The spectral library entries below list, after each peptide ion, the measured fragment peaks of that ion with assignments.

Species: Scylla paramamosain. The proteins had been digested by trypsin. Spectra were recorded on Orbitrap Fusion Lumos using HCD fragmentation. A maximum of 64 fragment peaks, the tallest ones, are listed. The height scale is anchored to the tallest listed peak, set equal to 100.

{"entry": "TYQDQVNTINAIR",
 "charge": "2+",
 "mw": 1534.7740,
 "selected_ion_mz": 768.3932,
 "mzs": [101.071, 110.071, 112.087, 120.081, 127.087, 129.102, 136.076, 143.082, 155.081, 158.092, 166.053, 167.082, 171.076, 175.119, 178.302, 185.092, 188.103, 201.123, 212.103, 213.087, 235.108, 237.123, 240.171, 242.113, 244.093, 267.149, 268.166, 282.108, 285.119, 288.203, 295.144, 300.119, 305.161, 314.150, 322.187, 332.160, 345.224, 429.176, 451.232, 452.229, 473.282, 481.275, 556.286, 635.329, 636.313, 653.340, 687.414, 722.430, 723.431, 725.428, 726.378, 743.403, 751.341, 751.403, 801.457, 836.519, 857.449, 900.526, 914.466, 1027.516, 1028.585, 1143.611, 1155.577, 1268.623],
 "intensities": [3, 9, 2, 7, 5, 4, 6, 2, 13, 4, 2, 2, 7, 22, 5, 4, 2, 2, 2, 2, 2, 8, 2, 4, 3, 2, 3, 5, 3, 5, 2, 3, 6, 4, 3, 4, 13, 2, 3, 3, 2, 2, 2, 7, 8, 100, 2, 2, 2, 4, 2, 9, 3, 2, 6, 2, 2, 4, 2, 14, 3, 4, 3, 11],
 "assignment": ["imm. Q", "", "imm. R-17", "", "", "", "imm. Y", "", "", "y1-17", "", "", "", "y1", "", "", "", "", "", "", "", "a2", "", "", "", "", "", "", "", "y2", "", "", "", "", "", "", "", "", "", "", "y4", "", "", "", "", "", "y6", "", "", "", "", "", "", "", "y7", "", "", "y8", "", "", "y9", "y10", "", ""]}
Certainty: 0.98